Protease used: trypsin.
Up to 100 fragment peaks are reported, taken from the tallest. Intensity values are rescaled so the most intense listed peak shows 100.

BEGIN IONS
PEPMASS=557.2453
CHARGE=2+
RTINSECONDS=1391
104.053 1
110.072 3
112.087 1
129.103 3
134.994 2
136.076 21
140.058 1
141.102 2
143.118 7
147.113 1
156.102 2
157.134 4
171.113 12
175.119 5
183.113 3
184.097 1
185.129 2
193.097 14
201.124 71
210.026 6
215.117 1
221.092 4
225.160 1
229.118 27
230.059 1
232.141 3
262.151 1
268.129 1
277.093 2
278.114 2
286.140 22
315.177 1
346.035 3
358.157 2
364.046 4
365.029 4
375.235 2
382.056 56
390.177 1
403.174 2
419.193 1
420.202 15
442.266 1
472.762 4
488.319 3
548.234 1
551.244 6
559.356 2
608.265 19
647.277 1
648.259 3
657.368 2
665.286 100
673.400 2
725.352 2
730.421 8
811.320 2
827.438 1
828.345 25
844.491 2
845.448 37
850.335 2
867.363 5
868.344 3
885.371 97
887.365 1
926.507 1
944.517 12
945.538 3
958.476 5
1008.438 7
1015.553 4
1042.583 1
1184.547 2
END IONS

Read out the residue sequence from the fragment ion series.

With a charge of 2+, the precursor at m/z 557.2453 amounts to 1112.476 Da as a neutral molecule.

y fragments, read from the C-terminus, starting with one water and one proton (19.018):
y1 175.119: +156.101 = R
y2 232.141: +57.022 = G
y4 420.202: +188.061 = a gap (could be G + M, or S + T, in either order)
y5 551.244: +131.042 = M
y6 608.265: +57.021 = G
y7 665.286: +57.021 = G
y8 828.345: +163.059 = Y
y9 885.371: +57.026 = G
Spacing between the final y ion and MH+: 228.11 = a gap (could be D + L/I, or E + V, or M + P, in either order)

b series (read from the N-terminus; start 1.007, a proton):
b2 229.118: +228.111 = a gap (could be D + L/I, or E + V, or M + P, in either order)
b3 286.140: +57.022 = G

Together the steps give [228.111]GYGGM[188.061]GR, with each open stretch written as its mass.

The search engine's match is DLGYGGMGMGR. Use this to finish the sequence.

The gap of 228.111 is DL, calculated 228.111.
The gap of 188.061 is GM, calculated 188.062.
The peptide's calculated mass is 1112.474 Da.

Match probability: 99%
Marked peaks:
104.05	imm M
112.09	imm R-17
136.08	imm Y
143.12	int. LG-28
171.11	int. LG
175.12	y1
193.10	int. GY-28
201.12	a2
221.09	int. GY
229.12	b2
232.14	y2
268.13	b3-18
278.11	int. GYG
286.14	b3
403.17	y4-17
420.20	y4
548.23	precursor-18(2+)
551.24	y5
608.27	y6
648.26	y7-17
665.29	y7
811.32	y8-17
828.35	y8
868.34	y9-17
885.37	y9